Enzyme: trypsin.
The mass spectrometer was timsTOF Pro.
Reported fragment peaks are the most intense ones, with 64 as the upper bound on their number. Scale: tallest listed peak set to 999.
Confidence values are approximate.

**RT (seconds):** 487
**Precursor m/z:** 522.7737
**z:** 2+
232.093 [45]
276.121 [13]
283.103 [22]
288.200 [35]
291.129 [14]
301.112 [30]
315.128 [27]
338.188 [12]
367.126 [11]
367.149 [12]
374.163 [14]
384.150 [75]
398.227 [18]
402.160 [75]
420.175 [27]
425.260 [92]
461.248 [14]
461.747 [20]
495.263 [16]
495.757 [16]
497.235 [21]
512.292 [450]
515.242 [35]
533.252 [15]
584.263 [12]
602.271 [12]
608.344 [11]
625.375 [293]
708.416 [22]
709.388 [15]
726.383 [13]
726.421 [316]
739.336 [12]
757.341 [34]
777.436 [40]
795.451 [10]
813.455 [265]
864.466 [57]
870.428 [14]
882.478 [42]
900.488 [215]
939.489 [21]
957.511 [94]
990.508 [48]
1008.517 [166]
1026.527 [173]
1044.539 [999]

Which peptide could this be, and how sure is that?
SGSSTISHLR 0.99

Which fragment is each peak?
1044.539 precursor, 512.292 y4, 726.421 y6, 625.375 y5, 813.455 y7, 900.488 y8, 957.511 y9, 425.260 y3, 402.160 b5-H2O, 232.093 b3, 882.478 y8-H2O, 288.200 y2, 515.242 b6-H2O, 757.341 b8, 301.112 b4-H2O, 420.175 b5, 708.416 y6-H2O, 939.489 y9-H2O, 398.227 y7-H2O²⁺, 495.263 y4-NH3, 533.252 b6, 709.388 y6-NH3, 870.428 b9, 602.271 b7-H2O, 739.336 b8-H2O, 608.344 y5-NH3, 795.451 y7-H2O